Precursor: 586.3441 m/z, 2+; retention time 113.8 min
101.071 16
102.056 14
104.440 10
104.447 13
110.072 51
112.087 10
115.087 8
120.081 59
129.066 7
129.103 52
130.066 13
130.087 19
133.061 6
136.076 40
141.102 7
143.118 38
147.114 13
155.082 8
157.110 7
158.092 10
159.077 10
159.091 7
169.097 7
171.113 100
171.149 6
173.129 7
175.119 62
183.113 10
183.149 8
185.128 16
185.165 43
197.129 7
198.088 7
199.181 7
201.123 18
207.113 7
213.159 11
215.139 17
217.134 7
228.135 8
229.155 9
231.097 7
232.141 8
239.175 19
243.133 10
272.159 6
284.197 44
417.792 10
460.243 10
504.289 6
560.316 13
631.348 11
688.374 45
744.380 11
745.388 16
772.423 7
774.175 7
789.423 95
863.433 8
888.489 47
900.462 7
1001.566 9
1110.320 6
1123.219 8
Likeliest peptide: VALVTGAGTGIGR (99%)
Precursor mass error: +1.3 ppm
Intensity explained: 55%
Bond coverage: 8 of 12
Protein's organism: Bordetella bronchiseptica
Measured neutral mass: 1170.674 Da
Stretches of unproven order: V1-A2, G8-I11
Peak assignments:
101.071 16 internal GA-CO
102.056 14 n/a
104.440 10 n/a
104.447 13 n/a
110.072 51 n/a
112.087 10 immonium R-NH3
115.087 8 n/a
120.081 59 n/a
129.066 7 internal GA
129.103 52 n/a
130.066 13 n/a
130.087 19 n/a
133.061 6 n/a
136.076 40 n/a
141.102 7 n/a
143.118 38 a2
147.114 13 n/a
155.082 8 n/a
157.110 7 y1-H2O
158.092 10 y1-NH3
159.077 10 internal TG
159.091 7 n/a
169.097 7 n/a
171.113 100 b2
171.149 6 n/a
173.129 7 internal VT-CO
175.119 62 y1
183.113 10 internal VT-H2O
183.149 8 n/a
185.128 16 internal AL
185.165 43 internal LV-CO
197.129 7 n/a
198.088 7 n/a
199.181 7 n/a
201.123 18 internal VT
207.113 7 n/a
213.159 11 internal LV
215.139 17 n/a
217.134 7 n/a
228.135 8 internal GIG
229.155 9 n/a
231.097 7 n/a
232.141 8 y2
239.175 19 n/a
243.133 10 n/a
272.159 6 internal TGI
284.197 44 b3
417.792 10 n/a
460.243 10 n/a
504.289 6 n/a
560.316 13 y6
631.348 11 y7
688.374 45 y8
744.380 11 n/a
745.388 16 n/a
772.423 7 n/a
774.175 7 n/a
789.423 95 y9
863.433 8 n/a
888.489 47 y10
900.462 7 n/a
1001.566 9 y11
1110.320 6 n/a
1123.219 8 n/a

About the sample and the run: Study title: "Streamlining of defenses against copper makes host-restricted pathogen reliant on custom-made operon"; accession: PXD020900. Species of origin: Bordetella bronchiseptica. The sample: material: cells; medium: Stainer-Scholte medium. Proteins were digested with trypsin. The peptides were measured on Q Exactive.